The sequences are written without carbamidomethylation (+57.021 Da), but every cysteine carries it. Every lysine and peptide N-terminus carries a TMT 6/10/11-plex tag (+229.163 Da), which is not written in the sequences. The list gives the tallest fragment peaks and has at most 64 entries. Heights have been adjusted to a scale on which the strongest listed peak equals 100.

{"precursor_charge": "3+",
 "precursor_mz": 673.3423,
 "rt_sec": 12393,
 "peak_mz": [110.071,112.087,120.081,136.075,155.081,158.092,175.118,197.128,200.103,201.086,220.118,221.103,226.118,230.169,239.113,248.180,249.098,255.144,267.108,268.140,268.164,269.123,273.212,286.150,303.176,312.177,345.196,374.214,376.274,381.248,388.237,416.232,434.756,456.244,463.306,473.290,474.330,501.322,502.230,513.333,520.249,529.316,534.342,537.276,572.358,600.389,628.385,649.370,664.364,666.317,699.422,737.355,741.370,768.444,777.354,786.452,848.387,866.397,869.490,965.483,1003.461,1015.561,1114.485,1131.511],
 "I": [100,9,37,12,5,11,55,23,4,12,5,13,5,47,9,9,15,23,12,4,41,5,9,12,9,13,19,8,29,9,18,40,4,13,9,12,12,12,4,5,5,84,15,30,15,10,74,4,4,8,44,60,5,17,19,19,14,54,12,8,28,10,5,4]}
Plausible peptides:
  DALVASTQHEAEYAQR	99%
Mods: only the fixed ones; Calculated monoisotopic mass: 2017.0068 Da; Matched intensity: 72%; Source protein: Uncharacterized protein (CHLRE_04g225200v5, A0A2K3DUK2); Organism: Chlamydomonas reinhardtii; Precursor neutral mass: 2017.005 Da; Residues the ladder does not order: none
Identified fragments: y1 at 175.12, y2 at 303.18, y3 at 374.21, y4 at 537.28, y5 at 666.32, y6 at 737.36, y7 at 866.40, y8 at 1003.46, y8++ at 502.23, y9 at 1131.51, b1 at 345.20, b2 at 416.23, b3 at 529.32, b4 at 628.39, b5 at 699.42, b6 at 786.45, b8 at 1015.56, b12++ at 741.37, y1-NH3 at 158.09, y2-NH3 at 286.15, y4-NH3 at 520.25, y7-H2O at 848.39, y9-NH3 at 1114.49, b6-H2O at 768.44, b7-H2O at 869.49, a2 at 388.24, a3 at 501.32, a4 at 600.39, internal AQ at 200.10, internal EA at 201.09, internal HE-CO at 239.11, internal HE-H2O at 249.10, internal HE at 267.11, Imm-H at 110.07, Imm-R-NH3 at 112.09, Imm-Y at 136.08, cleaved tag at 230.17

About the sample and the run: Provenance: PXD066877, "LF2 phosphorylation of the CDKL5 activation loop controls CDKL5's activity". The sample is from Chlamydomonas reinhardtii. The sample: method: TMT 6-plex, Q Exactive Plus. Protease used: trypsin. Fragmentation used: HCD.